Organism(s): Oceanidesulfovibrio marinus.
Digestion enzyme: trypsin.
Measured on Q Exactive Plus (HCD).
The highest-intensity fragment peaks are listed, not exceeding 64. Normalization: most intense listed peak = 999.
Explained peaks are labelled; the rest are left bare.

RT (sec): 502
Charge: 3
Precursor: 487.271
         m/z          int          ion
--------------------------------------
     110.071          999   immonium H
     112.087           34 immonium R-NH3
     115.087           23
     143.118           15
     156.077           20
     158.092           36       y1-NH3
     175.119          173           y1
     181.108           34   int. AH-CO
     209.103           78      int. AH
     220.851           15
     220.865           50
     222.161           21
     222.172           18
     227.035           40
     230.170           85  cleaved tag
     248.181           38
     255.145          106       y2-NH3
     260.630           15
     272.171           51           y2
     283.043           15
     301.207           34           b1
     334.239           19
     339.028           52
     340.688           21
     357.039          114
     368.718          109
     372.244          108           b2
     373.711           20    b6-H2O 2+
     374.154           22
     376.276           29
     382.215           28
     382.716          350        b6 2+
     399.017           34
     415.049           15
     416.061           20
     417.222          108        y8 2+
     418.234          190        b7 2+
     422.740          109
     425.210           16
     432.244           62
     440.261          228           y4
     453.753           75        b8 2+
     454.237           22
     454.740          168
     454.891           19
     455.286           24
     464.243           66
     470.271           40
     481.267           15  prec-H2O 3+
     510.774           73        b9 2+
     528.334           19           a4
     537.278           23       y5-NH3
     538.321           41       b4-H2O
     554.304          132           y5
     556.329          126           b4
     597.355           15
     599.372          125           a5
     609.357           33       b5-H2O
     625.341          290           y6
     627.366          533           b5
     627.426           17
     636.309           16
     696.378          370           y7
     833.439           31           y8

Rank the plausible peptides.
[TMT6plex]-AAPSAHAANPAPR
Estimated probability: 99%

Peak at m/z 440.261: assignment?
Identity of m/z 440.261: y4 - the last 4 residues (PAPR), charge 1+.

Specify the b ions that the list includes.
b1, b2, b4, b5, b6, b7, b8 and b9.

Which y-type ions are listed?
y1, y2, y4, y5, y6, y7 and y8.

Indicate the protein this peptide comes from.
Tetratricopeptide repeat-containing protein (E8L03_17825, A0ABX6NLT9), residues 94 to 106; number of other genes with the same peptide: 1.